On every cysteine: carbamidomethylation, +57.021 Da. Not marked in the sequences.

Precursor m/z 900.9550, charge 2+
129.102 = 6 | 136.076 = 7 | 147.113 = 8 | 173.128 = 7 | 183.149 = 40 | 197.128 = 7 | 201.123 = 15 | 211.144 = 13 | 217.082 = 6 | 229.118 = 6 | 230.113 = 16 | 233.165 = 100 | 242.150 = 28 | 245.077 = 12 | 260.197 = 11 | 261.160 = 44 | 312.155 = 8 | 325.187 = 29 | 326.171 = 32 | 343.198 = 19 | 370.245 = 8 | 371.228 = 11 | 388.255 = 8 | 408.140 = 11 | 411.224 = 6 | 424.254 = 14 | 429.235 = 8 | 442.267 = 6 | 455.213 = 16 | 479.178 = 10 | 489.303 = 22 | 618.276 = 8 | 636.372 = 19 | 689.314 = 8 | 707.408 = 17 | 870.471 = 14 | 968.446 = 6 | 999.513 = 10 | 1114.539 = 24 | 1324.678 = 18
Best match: FLTDPIDEYAFTQLK 99%
Chemical formula: C85H125N17O26
Precursor error: -1.5 ppm
Matched intensity: 91%
Cleavages seen: 11 of 14
Cleavage: one end was not made by the enzyme
Residues the ladder does not order: F1-L2, T3-D4, P5-I6
Assigned peaks:
129.102 = 6 <y1-H2O> | 136.076 = 7 <imm(Y)> | 147.113 = 8 <y1> | 173.128 = 7 <?> | 183.149 = 40 <int(PI-CO)> | 197.128 = 7 <?> | 201.123 = 15 <int(ID-CO)> | 211.144 = 13 <int(PI)> | 217.082 = 6 <int(TD)> | 229.118 = 6 <int(ID)> | 230.113 = 16 <int(TQ)> | 233.165 = 100 <a2> | 242.150 = 28 <int(QL)> | 245.077 = 12 <int(DE)> | 260.197 = 11 <y2> | 261.160 = 44 <b2> | 312.155 = 8 <?> | 325.187 = 29 <int(TQL-H2O)> | 326.171 = 32 <int(DPI)> | 343.198 = 19 <int(TQL)> | 370.245 = 8 <y3-H2O> | 371.228 = 11 <y3-NH3> | 388.255 = 8 <y3> | 408.140 = 11 <int(DEY)> | 411.224 = 6 <?> | 424.254 = 14 <?> | 429.235 = 8 <?> | 442.267 = 6 <?> | 455.213 = 16 <int(PIDE)> | 479.178 = 10 <int(DEYA)> | 489.303 = 22 <y4> | 618.276 = 8 <int(PIDEY)> | 636.372 = 19 <y5> | 689.314 = 8 <int(PIDEYA)> | 707.408 = 17 <y6> | 870.471 = 14 <y7> | 968.446 = 6 <?> | 999.513 = 10 <y8> | 1114.539 = 24 <y9> | 1324.678 = 18 <y11>

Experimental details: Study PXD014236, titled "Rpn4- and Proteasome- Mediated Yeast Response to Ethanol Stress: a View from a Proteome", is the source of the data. Sample organism: Saccharomyces cerevisiae. Cells lysed by sonication in ProteaseMAX, reduced, alkylated, trypsin digested, desalted on Oasis HLB. Nano LC C18 (120 min gradient) on Q Exactive HF, DDA top 15. Conditions of this sample: medium: YPD. The digestion used trypsin. Spectra were acquired on Q Exactive HF.